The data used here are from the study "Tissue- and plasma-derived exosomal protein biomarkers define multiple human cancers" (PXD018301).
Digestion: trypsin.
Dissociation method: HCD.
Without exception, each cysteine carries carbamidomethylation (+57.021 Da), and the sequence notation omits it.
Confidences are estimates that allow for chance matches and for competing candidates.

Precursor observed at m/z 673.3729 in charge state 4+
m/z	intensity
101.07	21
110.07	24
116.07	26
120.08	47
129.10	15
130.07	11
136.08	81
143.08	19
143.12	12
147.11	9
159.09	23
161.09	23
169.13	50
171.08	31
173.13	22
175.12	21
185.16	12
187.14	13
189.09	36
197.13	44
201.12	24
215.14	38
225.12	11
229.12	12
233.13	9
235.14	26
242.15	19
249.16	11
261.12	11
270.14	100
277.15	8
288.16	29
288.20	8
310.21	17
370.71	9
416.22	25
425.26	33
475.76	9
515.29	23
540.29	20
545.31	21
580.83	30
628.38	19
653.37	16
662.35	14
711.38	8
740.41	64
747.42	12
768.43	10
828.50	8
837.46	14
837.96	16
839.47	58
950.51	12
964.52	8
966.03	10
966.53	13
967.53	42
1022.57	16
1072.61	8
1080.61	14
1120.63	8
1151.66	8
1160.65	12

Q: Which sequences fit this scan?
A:
* STVYPVLASVHSLGQALQVSIDHLR [99%]

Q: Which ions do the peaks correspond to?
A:
y1 175.12
y2 288.20
y3 425.26
y4 540.29
y5 653.37
y6 740.41
y6(2+) 370.71
y7 839.47
y8 967.53
y9 1080.61
y10 1151.66
y15(2+) 837.46
y18(2+) 966.03
y19(2+) 1022.57
y21(2+) 1120.63
y21(3+) 747.42
b2 189.09
b3 288.16
y8-17 950.51
y8-17(2+) 475.76
b2-18 171.08
b3-18 270.14
a2 161.09
internal-PV-28 169.13
internal-TV-28 173.13
internal-PV 197.13
internal-TV 201.12
internal-ID 229.12
internal-YP-28 233.13
internal-LQ 242.15
internal-YP 261.12
internal-PVL 310.21
imm. Q 101.07
imm. H 110.07
imm. Y 136.08
y15(2+) iso1 837.96
y18(2+) iso1 966.53

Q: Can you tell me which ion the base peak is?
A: The peak at m/z 270.14 is b3-18: the first 3 residues (STV), charge 1+ after loss of water.